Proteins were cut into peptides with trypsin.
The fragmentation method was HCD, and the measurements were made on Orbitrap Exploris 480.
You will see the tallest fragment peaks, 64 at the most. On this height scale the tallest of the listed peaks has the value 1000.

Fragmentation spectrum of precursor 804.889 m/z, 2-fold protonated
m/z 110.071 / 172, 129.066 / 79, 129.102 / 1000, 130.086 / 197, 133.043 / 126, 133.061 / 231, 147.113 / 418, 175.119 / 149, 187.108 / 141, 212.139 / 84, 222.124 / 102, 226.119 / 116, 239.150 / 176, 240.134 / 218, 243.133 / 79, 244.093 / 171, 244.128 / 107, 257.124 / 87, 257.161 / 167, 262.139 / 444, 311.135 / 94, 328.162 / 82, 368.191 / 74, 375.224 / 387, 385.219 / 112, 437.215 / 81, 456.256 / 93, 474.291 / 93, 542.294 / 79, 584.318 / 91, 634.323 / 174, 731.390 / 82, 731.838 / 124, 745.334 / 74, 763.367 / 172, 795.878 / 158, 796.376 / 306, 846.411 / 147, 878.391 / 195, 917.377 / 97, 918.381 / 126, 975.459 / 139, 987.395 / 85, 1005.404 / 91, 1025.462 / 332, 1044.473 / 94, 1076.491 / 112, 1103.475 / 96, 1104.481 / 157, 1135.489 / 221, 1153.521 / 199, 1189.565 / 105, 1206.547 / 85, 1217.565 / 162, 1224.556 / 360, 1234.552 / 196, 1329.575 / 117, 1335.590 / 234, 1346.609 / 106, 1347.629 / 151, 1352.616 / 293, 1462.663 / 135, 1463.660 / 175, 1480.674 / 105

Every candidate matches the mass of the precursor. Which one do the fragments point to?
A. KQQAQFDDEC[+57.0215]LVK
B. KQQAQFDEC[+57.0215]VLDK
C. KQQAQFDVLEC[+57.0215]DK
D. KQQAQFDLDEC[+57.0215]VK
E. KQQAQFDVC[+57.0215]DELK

B.

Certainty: confident
Labelled peaks: 129.10 [y1-H2O] | 130.09 [y1-NH3] | 133.04 [C(cam) immonium] | 147.11 [y1] | 239.15 [b2-H2O] | 240.13 [b2-NH3] | 244.13 [y2-H2O] | 257.12 [internal QQ] | 257.16 [b2] | 262.14 [y2] | 328.16 [internal QQA] | 368.19 [b3-NH3] | 375.22 [y3] | 385.22 [b3] | 456.26 [b4] | 474.29 [y4] | 584.32 [b5] | 634.32 [y5] | 731.39 [b6] | 731.84 [b12(2+)] | 763.37 [y6] | 795.88 [precursor-H2O(2+)] | 796.38 [precursor-NH3(2+)] | 846.41 [b7] | 878.39 [y7] | 975.46 [b8] | 1025.46 [y8] | 1135.49 [b9] | 1153.52 [y9] | 1206.55 [y10-H2O] | 1224.56 [y10] | 1234.55 [b10] | 1335.59 [y11-NH3] | 1347.63 [b11] | 1352.62 [y11] | 1462.66 [b12] | 1463.66 [y12-NH3] | 1480.67 [y12]